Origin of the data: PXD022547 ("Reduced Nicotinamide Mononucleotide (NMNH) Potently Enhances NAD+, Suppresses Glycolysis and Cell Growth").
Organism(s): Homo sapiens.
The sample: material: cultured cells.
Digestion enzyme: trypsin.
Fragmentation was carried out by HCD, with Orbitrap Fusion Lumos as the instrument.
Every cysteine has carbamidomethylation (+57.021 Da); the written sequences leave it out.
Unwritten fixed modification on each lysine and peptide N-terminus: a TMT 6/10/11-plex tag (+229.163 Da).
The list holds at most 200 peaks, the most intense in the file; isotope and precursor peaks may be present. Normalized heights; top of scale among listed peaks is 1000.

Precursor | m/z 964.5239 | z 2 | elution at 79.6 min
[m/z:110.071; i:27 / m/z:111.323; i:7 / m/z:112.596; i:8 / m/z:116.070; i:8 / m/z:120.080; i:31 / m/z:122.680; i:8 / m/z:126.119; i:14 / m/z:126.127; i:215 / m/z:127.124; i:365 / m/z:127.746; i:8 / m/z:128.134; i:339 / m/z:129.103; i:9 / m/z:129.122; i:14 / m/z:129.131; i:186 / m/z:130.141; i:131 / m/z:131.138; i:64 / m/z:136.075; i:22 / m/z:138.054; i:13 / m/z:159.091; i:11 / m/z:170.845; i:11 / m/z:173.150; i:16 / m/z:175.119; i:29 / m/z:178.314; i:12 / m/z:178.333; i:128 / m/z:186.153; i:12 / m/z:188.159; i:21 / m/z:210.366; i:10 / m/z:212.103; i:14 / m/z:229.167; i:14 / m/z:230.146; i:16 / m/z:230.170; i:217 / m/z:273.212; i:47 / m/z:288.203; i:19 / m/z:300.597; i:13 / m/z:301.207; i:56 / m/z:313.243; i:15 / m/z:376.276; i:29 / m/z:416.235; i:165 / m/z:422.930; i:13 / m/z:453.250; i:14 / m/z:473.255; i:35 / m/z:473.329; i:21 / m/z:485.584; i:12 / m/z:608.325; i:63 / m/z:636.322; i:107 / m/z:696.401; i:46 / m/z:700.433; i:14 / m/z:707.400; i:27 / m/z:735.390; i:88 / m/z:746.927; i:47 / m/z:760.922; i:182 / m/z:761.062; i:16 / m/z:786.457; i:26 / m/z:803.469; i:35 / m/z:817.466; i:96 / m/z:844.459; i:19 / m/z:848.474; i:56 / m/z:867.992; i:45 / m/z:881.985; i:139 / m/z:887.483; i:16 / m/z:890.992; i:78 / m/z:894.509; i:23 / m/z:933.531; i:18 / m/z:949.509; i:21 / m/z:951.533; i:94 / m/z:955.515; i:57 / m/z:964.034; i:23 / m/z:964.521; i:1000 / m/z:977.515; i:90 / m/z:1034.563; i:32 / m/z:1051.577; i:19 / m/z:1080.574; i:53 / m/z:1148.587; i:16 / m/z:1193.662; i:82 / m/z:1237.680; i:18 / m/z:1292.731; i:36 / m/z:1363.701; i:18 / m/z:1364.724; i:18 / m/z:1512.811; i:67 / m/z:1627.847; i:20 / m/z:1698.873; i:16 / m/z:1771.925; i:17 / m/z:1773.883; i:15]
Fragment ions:
m/z 964.521: parent++
m/z 127.124: reporter
m/z 128.134: reporter
m/z 230.170: intact tag
m/z 126.127: reporter
m/z 129.131: reporter
m/z 760.922: b10++
m/z 416.235: b2
m/z 881.985: b12++
m/z 130.141: reporter
m/z 636.322: b4
m/z 817.466: b11++
m/z 951.533: y6
m/z 977.515: b7
m/z 735.390: b5
m/z 1193.662: y8
m/z 1512.811: y11
m/z 131.138: reporter
m/z 608.325: a4
m/z 955.515: parent-H2O++
m/z 848.474: b6
m/z 301.207: b1
m/z 1080.574: y7
m/z 273.212: a1
m/z 696.401: b9++
m/z 1292.731: y9
m/z 473.255: b3
m/z 120.080: immonium F
m/z 894.509: y5
m/z 136.075: immonium Y
m/z 1627.847: y12
m/z 933.531: y6-H2O
m/z 126.119: reporter
Shortlist:
1. ADGYVLEGKELEF: 0.99
Modifications: only the fixed ones | Elemental formula: C83[13C]8H140N16[15N]2O27 | Calculated mass: 1927.0344 Da | Bonds covered: 12 of 12 | Protein's organism: Homo sapiens | Neutral mass: 1927.033 Da | Termini: one end was not made by the enzyme | Order not shown by the fragments: none